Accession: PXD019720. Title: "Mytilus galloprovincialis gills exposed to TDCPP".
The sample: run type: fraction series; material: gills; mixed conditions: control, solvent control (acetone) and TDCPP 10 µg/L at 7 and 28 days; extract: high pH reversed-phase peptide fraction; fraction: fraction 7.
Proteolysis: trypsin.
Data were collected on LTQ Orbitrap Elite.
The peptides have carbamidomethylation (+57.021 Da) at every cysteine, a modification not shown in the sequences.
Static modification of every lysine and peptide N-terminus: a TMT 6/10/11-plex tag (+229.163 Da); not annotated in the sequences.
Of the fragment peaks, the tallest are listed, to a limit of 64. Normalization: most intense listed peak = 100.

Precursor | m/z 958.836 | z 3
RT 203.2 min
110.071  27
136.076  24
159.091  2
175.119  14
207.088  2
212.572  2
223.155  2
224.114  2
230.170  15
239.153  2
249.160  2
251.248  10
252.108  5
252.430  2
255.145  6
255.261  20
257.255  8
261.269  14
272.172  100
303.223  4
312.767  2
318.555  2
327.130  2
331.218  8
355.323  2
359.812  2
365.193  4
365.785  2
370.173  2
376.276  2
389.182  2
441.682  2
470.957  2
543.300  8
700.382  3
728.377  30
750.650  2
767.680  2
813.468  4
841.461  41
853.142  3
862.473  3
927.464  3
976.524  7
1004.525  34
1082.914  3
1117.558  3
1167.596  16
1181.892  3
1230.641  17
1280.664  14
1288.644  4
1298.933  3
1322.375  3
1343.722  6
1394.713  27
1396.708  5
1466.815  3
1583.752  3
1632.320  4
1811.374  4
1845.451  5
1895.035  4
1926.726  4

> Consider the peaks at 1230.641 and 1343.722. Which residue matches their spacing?
The gap comes to 113.081. The residue that fits is leucine or isoleucine (L/I), residue mass 113.084.

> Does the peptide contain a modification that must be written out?
No, there is none to report.

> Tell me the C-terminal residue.
R (arginine).

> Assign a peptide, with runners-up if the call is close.
1. TPDGQLYYINHILQTTTWIDPR: secure, 99%

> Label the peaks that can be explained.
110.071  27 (imm. H)
136.076  24 (imm. Y)
159.091  2 (imm. W)
175.119  14 (y1)
207.088  2 (n/a)
212.572  2 (n/a)
223.155  2 (n/a)
224.114  2 (int NH-CO)
230.170  15 (tag ion)
239.153  2 (n/a)
249.160  2 (n/a)
251.248  10 (n/a)
252.108  5 (int NH)
252.430  2 (n/a)
255.145  6 (y2-NH3)
255.261  20 (n/a)
257.255  8 (n/a)
261.269  14 (n/a)
272.172  100 (y2)
303.223  4 (a1)
312.767  2 (n/a)
318.555  2 (n/a)
327.130  2 (n/a)
331.218  8 (b1)
355.323  2 (n/a)
359.812  2 (n/a)
365.193  4 (int INH)
365.785  2 (n/a)
370.173  2 (y3-NH3)
376.276  2 (n/a)
389.182  2 (int TTW)
441.682  2 (n/a)
470.957  2 (n/a)
543.300  8 (b3)
700.382  3 (a5)
728.377  30 (b5)
750.650  2 (n/a)
767.680  2 (n/a)
813.468  4 (a6)
841.461  41 (b6)
853.142  3 (n/a)
862.473  3 (n/a)
927.464  3 (n/a)
976.524  7 (a7)
1004.525  34 (b7)
1082.914  3 (n/a)
1117.558  3 (y9)
1167.596  16 (b8)
1181.892  3 (n/a)
1230.641  17 (y10)
1280.664  14 (b9)
1288.644  4 (n/a)
1298.933  3 (n/a)
1322.375  3 (n/a)
1343.722  6 (y11)
1394.713  27 (b10)
1396.708  5 (n/a)
1466.815  3 (n/a)
1583.752  3 (n/a)
1632.320  4 (n/a)
1811.374  4 (n/a)
1845.451  5 (n/a)
1895.035  4 (n/a)
1926.726  4 (n/a)

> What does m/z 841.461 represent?
Identity of m/z 841.461: b6 - the first 6 residues (TPDGQL), charge 1+.

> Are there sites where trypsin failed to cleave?
It has none.

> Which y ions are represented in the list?
y1, y2, y9, y10 and y11.